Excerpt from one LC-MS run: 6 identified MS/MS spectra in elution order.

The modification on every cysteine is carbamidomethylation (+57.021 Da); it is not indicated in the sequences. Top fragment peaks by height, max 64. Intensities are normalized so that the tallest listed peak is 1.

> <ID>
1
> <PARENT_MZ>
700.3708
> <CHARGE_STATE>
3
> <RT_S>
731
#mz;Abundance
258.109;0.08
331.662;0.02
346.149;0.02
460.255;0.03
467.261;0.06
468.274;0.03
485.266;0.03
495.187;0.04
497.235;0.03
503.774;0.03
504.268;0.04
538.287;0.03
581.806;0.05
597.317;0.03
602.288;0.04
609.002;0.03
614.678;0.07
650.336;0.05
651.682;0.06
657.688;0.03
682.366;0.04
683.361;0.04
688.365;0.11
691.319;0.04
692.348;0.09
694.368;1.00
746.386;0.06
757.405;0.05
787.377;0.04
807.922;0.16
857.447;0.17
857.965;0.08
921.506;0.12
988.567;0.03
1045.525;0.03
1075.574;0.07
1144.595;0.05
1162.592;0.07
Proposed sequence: EQKVTITHSSGLAKDEVEK (90%)
Calculated monoisotopic mass: 2098.0906 Da
Backbone bonds with an ion: 8 of 18
Species: Myxococcus xanthus
Assigned peaks: [(504.27, "y4+"), (1075.57, "y10+"), (538.29, "y10++"), (1162.59, "y11+"), (581.81, "y11++"), (650.34, "y12++"), (757.41, "y14++"), (807.92, "y15++"), (857.45, "y16++"), (921.51, "y17++"), (258.11, "b2+"), (485.27, "b4+"), (1144.60, "y11-H2O+"), (692.35, "y13-NH3++"), (467.26, "b4-H2O+"), (682.37, "b6-NH3+"), (460.26, "b8-H2O++"), (503.77, "b9-H2O++"), (694.37, "parent-H2O+++")]

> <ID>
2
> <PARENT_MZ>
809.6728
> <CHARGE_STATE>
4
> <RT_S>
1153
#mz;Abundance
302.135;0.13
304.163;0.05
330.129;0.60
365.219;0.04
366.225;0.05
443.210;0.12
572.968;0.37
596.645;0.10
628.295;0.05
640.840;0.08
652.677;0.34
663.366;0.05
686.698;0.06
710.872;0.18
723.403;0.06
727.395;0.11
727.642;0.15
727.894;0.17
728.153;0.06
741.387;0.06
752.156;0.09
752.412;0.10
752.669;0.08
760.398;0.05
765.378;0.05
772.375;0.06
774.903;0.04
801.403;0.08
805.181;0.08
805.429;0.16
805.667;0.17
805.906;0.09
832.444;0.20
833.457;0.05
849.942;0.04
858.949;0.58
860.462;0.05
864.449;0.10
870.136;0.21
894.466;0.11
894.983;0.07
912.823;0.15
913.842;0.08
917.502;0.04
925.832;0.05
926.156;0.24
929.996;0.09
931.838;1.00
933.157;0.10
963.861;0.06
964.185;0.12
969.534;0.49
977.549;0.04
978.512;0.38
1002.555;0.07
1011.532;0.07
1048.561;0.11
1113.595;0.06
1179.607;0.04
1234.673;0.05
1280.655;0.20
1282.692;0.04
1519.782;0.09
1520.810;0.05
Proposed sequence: DDVLGQLNRPATPAAPAQPAGPRPNAAREER (99%)
Calculated monoisotopic mass: 3234.6606 Da
Backbone bonds with an ion: 15 of 30
Species: Myxococcus xanthus
Assigned peaks: [(304.16, "y2+"), (710.87, "y13++"), (774.90, "y14++"), (858.95, "y16++"), (572.97, "y16+++"), (894.47, "y17++"), (596.65, "y17+++"), (930.00, "y18++"), (978.51, "y19++"), (652.68, "y19+++"), (832.44, "y24+++"), (870.14, "y25+++"), (912.82, "y26+++"), (931.84, "y27+++"), (969.53, "y28+++"), (727.40, "y28++++"), (1002.56, "y29+++"), (752.16, "y29++++"), (330.13, "b3+"), (443.21, "b4+"), (628.30, "b6+"), (741.39, "b7+"), (1011.53, "b9+"), (1179.61, "b11+"), (1280.66, "b12+"), (640.84, "b12++"), (1519.78, "b15+"), (760.40, "b15++"), (801.40, "y15-H2O++"), (849.94, "y16-H2O++"), (302.14, "a3+"), (805.18, "parent-H2O++++"), (805.43, "parent-NH3++++"), (727.64, "y28++++ isotope"), (727.89, "y28++++ 2nd isotope"), (752.41, "y29++++ isotope"), (752.67, "y29++++ 2nd isotope")]

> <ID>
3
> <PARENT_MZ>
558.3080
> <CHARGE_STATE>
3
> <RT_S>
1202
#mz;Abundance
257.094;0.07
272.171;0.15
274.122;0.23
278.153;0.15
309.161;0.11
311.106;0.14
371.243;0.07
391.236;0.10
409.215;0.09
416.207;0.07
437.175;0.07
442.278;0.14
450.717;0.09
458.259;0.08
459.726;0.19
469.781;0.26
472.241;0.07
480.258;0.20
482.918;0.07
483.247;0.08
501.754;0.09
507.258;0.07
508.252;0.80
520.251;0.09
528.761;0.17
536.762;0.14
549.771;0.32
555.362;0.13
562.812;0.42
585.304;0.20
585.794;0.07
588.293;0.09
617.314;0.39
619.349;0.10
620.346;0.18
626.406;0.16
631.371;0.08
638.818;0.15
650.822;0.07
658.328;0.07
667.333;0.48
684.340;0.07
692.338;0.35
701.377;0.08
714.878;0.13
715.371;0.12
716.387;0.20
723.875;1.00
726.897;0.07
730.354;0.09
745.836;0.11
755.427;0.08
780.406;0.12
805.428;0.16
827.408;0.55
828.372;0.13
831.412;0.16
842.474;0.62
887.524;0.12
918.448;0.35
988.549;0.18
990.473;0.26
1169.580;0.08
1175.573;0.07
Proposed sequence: LILGTGKYPSHDIMK (99%)
Calculated monoisotopic mass: 1671.9018 Da
Backbone bonds with an ion: 10 of 14
Species: Myxococcus xanthus
Assigned peaks: [(278.15, "y2+"), (391.24, "y3+"), (730.35, "y6+"), (827.41, "y7+"), (990.47, "y8+"), (1175.57, "y10+"), (588.29, "y10++"), (638.82, "y11++"), (667.33, "y12++"), (723.88, "y13++"), (482.92, "y13+++"), (780.41, "y14++"), (658.33, "y12-H2O++"), (714.88, "y13-H2O++"), (715.37, "y13-NH3++"), (437.18, "int PSHD")]

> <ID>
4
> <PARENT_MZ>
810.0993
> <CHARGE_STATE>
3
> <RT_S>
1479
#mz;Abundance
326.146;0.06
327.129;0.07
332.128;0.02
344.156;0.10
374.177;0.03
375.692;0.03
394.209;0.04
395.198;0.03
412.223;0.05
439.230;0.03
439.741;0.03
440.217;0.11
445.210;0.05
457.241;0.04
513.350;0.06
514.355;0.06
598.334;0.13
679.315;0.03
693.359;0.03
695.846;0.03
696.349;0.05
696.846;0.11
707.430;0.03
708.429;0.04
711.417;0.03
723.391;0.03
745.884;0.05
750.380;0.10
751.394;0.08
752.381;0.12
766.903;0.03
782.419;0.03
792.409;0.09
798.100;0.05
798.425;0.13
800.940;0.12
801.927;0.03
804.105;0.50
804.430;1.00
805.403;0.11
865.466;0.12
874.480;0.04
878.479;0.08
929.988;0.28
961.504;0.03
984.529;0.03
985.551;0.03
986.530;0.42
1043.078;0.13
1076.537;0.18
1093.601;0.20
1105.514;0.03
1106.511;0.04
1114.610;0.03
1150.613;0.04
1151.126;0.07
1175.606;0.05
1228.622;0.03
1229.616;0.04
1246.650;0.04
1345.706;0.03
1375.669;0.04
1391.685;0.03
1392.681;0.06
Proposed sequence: QNTIIEEVRPLAADKPESYVR (99%)
Calculated monoisotopic mass: 2427.2758 Da
Backbone bonds with an ion: 10 of 20
Species: Myxococcus xanthus
Assigned peaks: [(750.38, "y6+"), (375.69, "y6++"), (878.48, "y7+"), (439.74, "y7++"), (1345.71, "y12+"), (800.94, "y14++"), (865.47, "y15++"), (929.99, "y16++"), (986.53, "y17++"), (1043.08, "y18++"), (1093.60, "y19++"), (1150.61, "y20++"), (344.16, "b3+"), (457.24, "b4+"), (326.15, "b3-H2O+"), (327.13, "b3-NH3+"), (439.23, "b4-H2O+"), (440.22, "b4-NH3+"), (766.90, "b14-H2O++"), (804.11, "parent-H2O+++"), (804.43, "parent-NH3+++")]

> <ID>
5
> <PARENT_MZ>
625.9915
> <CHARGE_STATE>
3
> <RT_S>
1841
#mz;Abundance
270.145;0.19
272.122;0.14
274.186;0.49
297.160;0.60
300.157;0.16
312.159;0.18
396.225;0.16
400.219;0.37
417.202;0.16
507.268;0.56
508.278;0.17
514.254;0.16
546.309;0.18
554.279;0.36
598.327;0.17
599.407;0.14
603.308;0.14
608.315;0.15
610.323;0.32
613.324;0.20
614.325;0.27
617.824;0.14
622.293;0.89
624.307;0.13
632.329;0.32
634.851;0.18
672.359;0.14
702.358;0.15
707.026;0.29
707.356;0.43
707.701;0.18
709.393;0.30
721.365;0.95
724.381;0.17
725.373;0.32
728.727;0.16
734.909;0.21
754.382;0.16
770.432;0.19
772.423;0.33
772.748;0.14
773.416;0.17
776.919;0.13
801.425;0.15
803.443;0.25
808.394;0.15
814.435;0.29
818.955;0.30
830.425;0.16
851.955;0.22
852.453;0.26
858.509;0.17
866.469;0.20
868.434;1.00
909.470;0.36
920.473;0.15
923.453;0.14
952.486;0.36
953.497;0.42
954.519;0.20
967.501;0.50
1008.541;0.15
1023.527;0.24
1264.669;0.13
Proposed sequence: VSTEPVPAQVFVDGQFR (99%)
Calculated monoisotopic mass: 1874.9527 Da
Backbone bonds with an ion: 8 of 16
Species: Myxococcus xanthus
Assigned peaks: [(507.27, "y4+"), (622.29, "y5+"), (721.37, "y6+"), (868.43, "y7+"), (967.50, "y8+"), (632.33, "y11++"), (417.20, "b4+"), (514.25, "b5+"), (613.32, "b6+"), (909.47, "b9+"), (1008.54, "b10+"), (270.15, "b3-H2O+"), (272.12, "int VDG"), (396.23, "int VPAQ")]

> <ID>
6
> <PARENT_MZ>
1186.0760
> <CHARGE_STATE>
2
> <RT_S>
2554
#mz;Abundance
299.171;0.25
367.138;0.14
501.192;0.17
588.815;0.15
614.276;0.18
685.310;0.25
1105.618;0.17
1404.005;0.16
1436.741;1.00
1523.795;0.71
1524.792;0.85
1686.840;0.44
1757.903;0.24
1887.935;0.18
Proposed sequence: ALNADEAYSPAYYFYATLLSK (90%)
Calculated monoisotopic mass: 2370.1420 Da
Backbone bonds with an ion: 5 of 20
Species: Myxococcus xanthus
Assigned peaks: [(1436.74, "y12+"), (1523.80, "y13+"), (1686.84, "y14+"), (1757.90, "y15+"), (299.17, "b3+"), (614.28, "b6+"), (685.31, "b7+"), (1524.79, "y13+ isotope")]

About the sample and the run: The specimen is from Myxococcus xanthus DK 1622. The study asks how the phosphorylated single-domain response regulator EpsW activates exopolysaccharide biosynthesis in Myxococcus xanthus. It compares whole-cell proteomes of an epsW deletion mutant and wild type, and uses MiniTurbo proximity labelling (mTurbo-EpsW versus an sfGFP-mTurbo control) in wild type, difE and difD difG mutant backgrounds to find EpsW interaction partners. Sample conditions: strain: DK1622 background; material: cells. Protease: trypsin. Instrument used: Orbitrap Exploris 480. Fragmentation used: HCD.